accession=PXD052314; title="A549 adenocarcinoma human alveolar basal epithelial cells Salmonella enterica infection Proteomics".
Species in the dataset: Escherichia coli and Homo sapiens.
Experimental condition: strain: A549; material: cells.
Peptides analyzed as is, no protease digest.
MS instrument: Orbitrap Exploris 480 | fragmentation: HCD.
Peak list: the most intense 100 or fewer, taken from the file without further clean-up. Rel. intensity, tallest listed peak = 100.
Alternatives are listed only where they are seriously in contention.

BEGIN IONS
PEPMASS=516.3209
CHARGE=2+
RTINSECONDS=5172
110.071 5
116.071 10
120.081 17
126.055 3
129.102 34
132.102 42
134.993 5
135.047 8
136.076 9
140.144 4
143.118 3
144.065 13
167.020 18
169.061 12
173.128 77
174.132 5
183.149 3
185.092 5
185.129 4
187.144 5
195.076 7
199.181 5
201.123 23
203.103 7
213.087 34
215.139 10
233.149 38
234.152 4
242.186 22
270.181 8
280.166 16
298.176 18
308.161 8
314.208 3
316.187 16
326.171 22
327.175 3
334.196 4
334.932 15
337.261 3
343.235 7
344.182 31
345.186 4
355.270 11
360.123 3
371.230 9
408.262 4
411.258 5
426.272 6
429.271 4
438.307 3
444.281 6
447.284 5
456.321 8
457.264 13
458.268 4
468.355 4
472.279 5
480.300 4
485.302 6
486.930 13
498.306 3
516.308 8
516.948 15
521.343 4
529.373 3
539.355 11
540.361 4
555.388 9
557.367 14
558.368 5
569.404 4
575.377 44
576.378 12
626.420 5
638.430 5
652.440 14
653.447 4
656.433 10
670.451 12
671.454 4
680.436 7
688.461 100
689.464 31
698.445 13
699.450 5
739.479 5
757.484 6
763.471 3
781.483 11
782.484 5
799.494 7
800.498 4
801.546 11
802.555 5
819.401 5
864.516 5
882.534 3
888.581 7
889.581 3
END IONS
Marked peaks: 132.102 -> y1 +L, 233.149 -> y2 +T, 334.196 -> y3 +T, 447.284 -> y4 +L, 575.377 -> y5 +K, 688.461 -> y6 +I, 801.546 -> y7 +I, 888.581 -> y8 +S, 144.065 -> b1 +[Acetyl]-T, 344.182 -> b3 +SI, 457.264 -> b4 +I, 698.445 -> b6 +KL, 799.494 -> b7 +T, 215.139 -> y2-H2O, 429.271 -> y4-H2O, 557.367 -> y5-H2O, 670.451 -> y6-H2O, 213.087 -> b2-H2O, 326.171 -> b3-H2O, 680.436 -> b6-H2O, 781.483 -> b7-H2O, 882.534 -> b8-H2O, 116.071 -> a1, 203.103 -> a2, 316.187 -> a3, 173.128 -> int SI-CO, 201.123 -> int SI, 242.186 -> int IK, 314.208 -> int SII, 343.235 -> int KLT, 355.270 -> int IIK, 444.281 -> int KLTT, 456.321 -> int IKLT, 468.355 -> int IIKL, 174.132 -> int SI-CO iso1, 234.152 -> y2 iso1, 327.175 -> b3-H2O iso1, 345.186 -> b3 iso1, 458.268 -> b4 iso1, 558.368 -> y5-H2O iso1, 576.378 -> y5 iso1, 671.454 -> y6-H2O iso1, 689.464 -> y6 iso1, 699.450 -> b6 iso1, 782.484 -> b7-H2O iso1, 800.498 -> b7 iso1, 802.555 -> y7 iso1, 889.581 -> y8 iso1
Candidates, best first:
* [Acetyl]-TSIIKLTTL (99%)
Chemical formula: C47H86N10O15
Theoretical neutral mass: 1030.6274 Da
Mass error: -0.2 ppm
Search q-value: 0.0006
Source protein: Cleavage and polyadenylation specificity factor subunit 2 (CPSF2, Q9P2I0)
Residues: 2-10
Observed mass: 1030.627 Da